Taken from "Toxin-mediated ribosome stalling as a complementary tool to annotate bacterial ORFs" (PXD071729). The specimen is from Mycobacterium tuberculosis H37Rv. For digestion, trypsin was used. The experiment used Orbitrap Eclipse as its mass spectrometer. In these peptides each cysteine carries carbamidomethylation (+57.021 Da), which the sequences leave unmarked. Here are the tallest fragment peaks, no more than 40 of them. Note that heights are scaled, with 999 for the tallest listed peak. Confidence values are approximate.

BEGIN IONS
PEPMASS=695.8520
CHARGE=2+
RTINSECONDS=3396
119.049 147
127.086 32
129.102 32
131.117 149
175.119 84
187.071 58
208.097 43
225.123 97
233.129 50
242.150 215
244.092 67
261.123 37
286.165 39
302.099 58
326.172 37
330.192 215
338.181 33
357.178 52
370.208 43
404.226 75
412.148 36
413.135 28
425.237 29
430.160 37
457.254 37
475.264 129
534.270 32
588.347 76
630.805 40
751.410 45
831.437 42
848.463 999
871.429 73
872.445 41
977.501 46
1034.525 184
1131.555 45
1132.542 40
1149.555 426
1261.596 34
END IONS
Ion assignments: y1 (175.119), y4 (404.226), y5 (475.264), y6 (588.347), y7 (751.410), y8 (848.463), y9 (977.501), y10 (1034.525), y11 (1149.555), b2 (242.150), b3 (357.178), y5-H2O (457.254), y6-NH3 2+ (286.165), y8-NH3 (831.437), b2-NH3 (225.123), internal GE (187.071), internal PY-CO (233.129), internal QD (244.092), internal PY (261.123), internal DGE (302.099), internal QDGE (430.160)
Suggested sequence: LQDGEPYLAGTAR
Confidence in the match: 99%
PTMs: none
Mass error: +0.4 ppm
Share of listed intensity explained: 72%
Backbone bonds with an ion: 9 of 12
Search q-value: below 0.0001
Protein: NADH-quinone oxidoreductase subunit G (nuoG, P9WIV9)
Species: Mycobacterium tuberculosis
Neutral mass: 1389.689 Da